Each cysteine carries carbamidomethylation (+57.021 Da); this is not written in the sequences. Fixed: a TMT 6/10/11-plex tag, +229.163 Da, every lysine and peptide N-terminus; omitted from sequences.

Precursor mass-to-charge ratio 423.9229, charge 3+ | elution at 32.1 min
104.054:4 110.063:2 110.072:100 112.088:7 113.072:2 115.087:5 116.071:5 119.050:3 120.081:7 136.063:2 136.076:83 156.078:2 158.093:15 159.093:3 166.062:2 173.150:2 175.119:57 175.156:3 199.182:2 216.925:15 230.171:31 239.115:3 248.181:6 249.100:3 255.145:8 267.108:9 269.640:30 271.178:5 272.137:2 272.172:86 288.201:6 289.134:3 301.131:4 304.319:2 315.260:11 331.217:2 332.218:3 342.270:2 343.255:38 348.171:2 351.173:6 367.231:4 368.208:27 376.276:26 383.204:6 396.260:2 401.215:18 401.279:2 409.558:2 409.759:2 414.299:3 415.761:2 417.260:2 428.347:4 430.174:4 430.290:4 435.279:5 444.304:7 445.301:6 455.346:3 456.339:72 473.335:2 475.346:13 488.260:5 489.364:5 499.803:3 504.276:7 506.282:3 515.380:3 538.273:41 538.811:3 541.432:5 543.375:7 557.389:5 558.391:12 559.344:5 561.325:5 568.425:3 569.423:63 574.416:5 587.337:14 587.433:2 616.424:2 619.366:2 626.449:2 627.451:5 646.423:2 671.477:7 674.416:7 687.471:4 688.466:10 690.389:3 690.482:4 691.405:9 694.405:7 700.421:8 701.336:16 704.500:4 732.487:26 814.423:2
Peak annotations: y1+ at 175.12 | y2+ at 272.17 | y3+ at 401.22 | y4+ at 538.27 | y4++ at 269.64 | y5+ at 701.34 | y5++ at 351.17 | y6+ at 814.42 | b1+ at 343.26 | b2+ at 456.34 | b3+ at 569.42 | b4+ at 732.49 | b5++ at 435.28 | b6++ at 499.80 | y1-NH3+ at 158.09 | y2-NH3+ at 255.15 | y3-H2O+ at 383.20 | a1+ at 315.26 | a2+ at 428.35 | a3+ at 541.43 | int(HE-CO) at 239.12 | int(HE-H2O) at 249.10 | int(HE) at 267.11 | int(YH) at 301.13 | int(YHE) at 430.17 | imm. H at 110.07 | imm. R-NH3 at 112.09 | imm. Y at 136.08 | intact tag at 230.17
Best hit: ILLYHEPR
Assignment confidence: near certain
Modified residues: only the fixed ones
Elemental formula: C57[13C]4H97N14[15N]O14
Calculated monoisotopic mass: 1268.7444 Da
Explained intensity: 68%
Bonds covered: 7 of 7
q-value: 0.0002
Protein match: PWWP domain-containing DNA repair factor 3A (Pwwp3a, B1H224)
Location: 388-395
Taxon: Rattus norvegicus
Neutral mass: 1268.747 Da
Order not fixed by the main ion series: none

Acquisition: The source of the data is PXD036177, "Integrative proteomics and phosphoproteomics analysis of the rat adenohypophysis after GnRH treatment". Sampled organism(s): Rattus norvegicus. Conditions of this sample: material: adenohypophysis; multiplexed conditions: negative control and GnRH (gonadorelin) treated. Protease: trypsin. Fragmentation by HCD; spectra measured on Q Exactive HF.